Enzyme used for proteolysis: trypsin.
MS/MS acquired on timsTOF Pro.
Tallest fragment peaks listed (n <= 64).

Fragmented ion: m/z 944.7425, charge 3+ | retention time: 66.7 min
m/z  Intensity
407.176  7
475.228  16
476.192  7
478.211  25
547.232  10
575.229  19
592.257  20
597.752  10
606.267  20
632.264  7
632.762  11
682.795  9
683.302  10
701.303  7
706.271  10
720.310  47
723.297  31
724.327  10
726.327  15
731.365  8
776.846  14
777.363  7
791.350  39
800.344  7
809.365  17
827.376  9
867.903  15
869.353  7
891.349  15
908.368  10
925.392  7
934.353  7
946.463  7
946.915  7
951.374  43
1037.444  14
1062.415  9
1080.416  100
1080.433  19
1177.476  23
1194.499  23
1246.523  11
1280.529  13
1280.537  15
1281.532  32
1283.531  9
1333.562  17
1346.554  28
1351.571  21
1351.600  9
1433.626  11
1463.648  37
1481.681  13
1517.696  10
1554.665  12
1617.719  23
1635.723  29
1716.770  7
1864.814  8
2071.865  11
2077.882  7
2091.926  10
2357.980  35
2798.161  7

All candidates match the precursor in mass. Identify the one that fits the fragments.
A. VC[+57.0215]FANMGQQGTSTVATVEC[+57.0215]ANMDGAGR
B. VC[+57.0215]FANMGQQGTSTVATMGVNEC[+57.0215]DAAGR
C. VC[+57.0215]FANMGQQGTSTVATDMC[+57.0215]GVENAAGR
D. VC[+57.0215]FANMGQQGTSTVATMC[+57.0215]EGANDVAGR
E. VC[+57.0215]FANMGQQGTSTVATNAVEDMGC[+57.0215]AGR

A, which is VC[+57.0215]FANMGQQGTSTVATVEC[+57.0215]ANMDGAGR.

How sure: near certain
Marked peaks: {"407.176": "b3", "475.228": "y5", "476.192": "y9^2+", "478.211": "b4", "575.229": "b5-17", "592.257": "b5", "606.267": "y6", "632.264": "y12-17^2+", "706.271": "b6-17", "720.310": "y7", "723.297": "b6", "791.350": "y8", "891.349": "b8-17", "908.368": "b8", "934.353": "y9-17", "951.374": "y9", "1062.415": "y10-18", "1080.416": "y10", "1177.476": "b11-17", "1194.499": "b11", "1280.537": "y12", "1281.532": "b12", "1333.562": "y13-18", "1351.571": "y13", "1433.626": "y14-17", "1463.648": "b14-18", "1635.723": "b16-18", "1864.814": "b18-17", "2091.926": "y21-18", "2357.980": "b22"}